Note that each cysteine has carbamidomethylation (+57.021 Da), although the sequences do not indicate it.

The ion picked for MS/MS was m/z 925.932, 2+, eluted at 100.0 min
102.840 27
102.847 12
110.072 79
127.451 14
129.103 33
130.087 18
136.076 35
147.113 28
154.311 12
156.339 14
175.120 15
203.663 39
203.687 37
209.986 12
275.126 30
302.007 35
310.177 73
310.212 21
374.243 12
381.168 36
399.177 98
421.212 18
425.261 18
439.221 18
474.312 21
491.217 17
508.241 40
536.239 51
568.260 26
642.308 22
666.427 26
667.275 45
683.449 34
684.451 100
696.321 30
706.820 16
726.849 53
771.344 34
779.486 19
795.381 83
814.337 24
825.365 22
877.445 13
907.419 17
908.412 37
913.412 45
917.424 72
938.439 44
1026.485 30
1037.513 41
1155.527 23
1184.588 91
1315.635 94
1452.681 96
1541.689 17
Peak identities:
- 147.113: y1+
- 310.177: y2+
- 439.221: y3+
- 568.260: y4+
- 696.321: y5+
- 825.365: y6+
- 938.439: y7+
- 1037.513: y8+
- 1184.588: y9+
- 1315.635: y10+
- 1452.681: y11+
- 726.849: y11++
- 795.381: y12++
- 399.177: b3+
- 536.239: b4+
- 667.275: b5+
- 814.337: b6+
- 913.412: b7+
- 1026.485: b8+
- 1155.527: b9+
- 642.308: b10++
- 706.820: b11++
- 1541.689: b12+
- 771.344: b12++
- 129.103: y1-H2O+
- 130.087: y1-NH3+
- 421.212: y3-H2O+
- 381.168: b3-H2O+
- 508.241: a4+
- 917.424: p-NH3++
- 275.126: int. HH
- 110.072: Imm-H
- 136.076: Imm-Y
Putative peptide: FNHHMFVLEQEEYK, confident
Modifications: none; Formula: C85H119N21O24S; Theoretical neutral mass: 1849.8458 Da; Bond coverage: 12 of 13; Precursor neutral mass: 1849.849 Da; Termini: one end was not made by the enzyme; Order taken from the database: F1-N2

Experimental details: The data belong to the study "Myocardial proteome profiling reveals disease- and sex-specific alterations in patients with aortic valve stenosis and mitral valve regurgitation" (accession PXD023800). Biological source: Homo sapiens. Conditions of this sample: run type: pooled QC; method: Q Exactive HF-X, label-free data-dependent acquisition, unfractionated. The proteins had been digested by trypsin. These are HCD spectra.